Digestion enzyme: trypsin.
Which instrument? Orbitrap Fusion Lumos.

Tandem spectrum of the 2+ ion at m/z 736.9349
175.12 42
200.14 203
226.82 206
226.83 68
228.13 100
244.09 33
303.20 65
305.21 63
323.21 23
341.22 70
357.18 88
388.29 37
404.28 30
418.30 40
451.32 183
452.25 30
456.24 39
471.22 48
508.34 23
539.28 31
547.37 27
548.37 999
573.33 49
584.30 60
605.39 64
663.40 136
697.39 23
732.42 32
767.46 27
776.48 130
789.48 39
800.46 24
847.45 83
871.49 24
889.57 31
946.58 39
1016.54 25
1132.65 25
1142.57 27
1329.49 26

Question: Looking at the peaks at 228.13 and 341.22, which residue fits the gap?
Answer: A difference of 113.09 is observed; it matches leucine or isoleucine (L/I), residue mass 113.08.

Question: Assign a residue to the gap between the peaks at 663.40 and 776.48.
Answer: Gap 113.08: leucine or isoleucine (L/I), residue mass 113.08.

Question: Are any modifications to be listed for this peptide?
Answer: Yep: a TMTpro tag on K11.

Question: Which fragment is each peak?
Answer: 200.14 a2; 228.13 b2; 244.09 internal-DAG; 305.21 intact tag; 323.21 b3-H2O; 341.22 b3; 357.18 internal-IDAG; 451.32 y1; 456.24 b4; 548.37 y2; 584.30 b6; 663.40 y3; 697.39 b7; 776.48 y4; 889.57 y5; 946.58 y6; 1132.65 y8

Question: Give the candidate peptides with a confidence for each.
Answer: NLIDAGILDPK(tmtpro)
Chance of being right: 99%

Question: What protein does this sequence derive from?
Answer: 2-oxoisovalerate dehydrogenase subunit alpha (Bd0972, Q6MP90), residues 319 to 329.